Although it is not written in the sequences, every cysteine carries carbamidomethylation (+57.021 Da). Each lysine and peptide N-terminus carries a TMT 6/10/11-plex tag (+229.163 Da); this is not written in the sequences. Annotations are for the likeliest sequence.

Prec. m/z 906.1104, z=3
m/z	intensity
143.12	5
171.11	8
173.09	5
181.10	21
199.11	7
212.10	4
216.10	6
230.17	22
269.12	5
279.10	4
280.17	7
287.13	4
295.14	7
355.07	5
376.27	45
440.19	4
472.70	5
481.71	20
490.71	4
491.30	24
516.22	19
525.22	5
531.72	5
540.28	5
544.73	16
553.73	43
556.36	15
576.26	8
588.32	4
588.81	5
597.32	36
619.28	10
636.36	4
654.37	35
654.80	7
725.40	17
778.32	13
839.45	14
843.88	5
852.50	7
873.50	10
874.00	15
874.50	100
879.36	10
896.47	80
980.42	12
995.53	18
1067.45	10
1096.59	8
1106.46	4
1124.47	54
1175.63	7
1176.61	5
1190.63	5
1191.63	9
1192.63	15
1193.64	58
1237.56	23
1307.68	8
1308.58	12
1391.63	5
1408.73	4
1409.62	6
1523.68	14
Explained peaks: y1 +K = 376.27 | y2 +D = 491.30 | y3 +Y = 654.37 | y4 +A = 725.40 | y5 +N = 839.45 | y6 +G = 896.47 | y7 +V = 995.53 | y8 +T = 1096.59 | y9 +P = 1193.64 | y9 2+ = 597.32 | y10 +N = 1307.68 | y11 +T = 1408.73 | b3 +CGE = 576.26 | b5 +SD = 778.32 | b7 +TT = 980.42 | b8 +S = 1067.45 | b9 +G = 1124.47 | b10 +I = 1237.56 | b13 +ATN = 1523.68 | y3-H2O = 636.36 | y8-NH3 2+ = 540.28 | y9-H2O = 1175.63 | y9-NH3 = 1176.61 | y9-H2O 2+ = 588.32 | b9-H2O = 1106.46 | b12-H2O = 1391.63 | int(GI-CO) = 143.12 | int(GI) = 171.11 | int(AT) = 173.09 | int(PT-H2O) = 181.10 | int(PT) = 199.11 | int(NP) = 212.10 | int(TN) = 216.10 | int(ATN-H2O) = 269.12 | int(YD) = 279.10 | int(ATN) = 287.13 | intact tag = 230.17 | y9-H2O 2+ M+1 = 588.81
Call: CGESDTTSGIATNPTVGNAYDK (almost certain)
PTMs: only the fixed ones
Molecular formula: C107[13C]8H184N28[15N]2O43S
Theoretical neutral mass: 2715.3063 Da
Precursor mass error: +1.1 ppm
Share of listed intensity explained: 63%
Source protein: D-galactarate dehydratase (DQK91_14340, A0A6P1ZDD1)
Residues: 150-171
Protein's organism: Oceanidesulfovibrio marinus
Observed mass: 2715.309 Da
Stretches of unproven order: C1-E3, S4-D5

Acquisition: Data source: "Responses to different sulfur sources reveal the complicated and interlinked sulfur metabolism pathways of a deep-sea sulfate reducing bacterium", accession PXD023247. Origin (species): Oceanidesulfovibrio marinus. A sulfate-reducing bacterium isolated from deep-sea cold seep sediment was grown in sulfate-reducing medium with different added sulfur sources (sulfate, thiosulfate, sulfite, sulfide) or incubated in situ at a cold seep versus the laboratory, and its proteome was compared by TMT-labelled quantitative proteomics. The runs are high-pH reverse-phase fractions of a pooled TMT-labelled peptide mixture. Sample details: run type: fraction series; strain: CS1; material: cells. enzyme=trypsin. The peptide ions were fragmented by HCD; the mass spectrometer was Q Exactive Plus.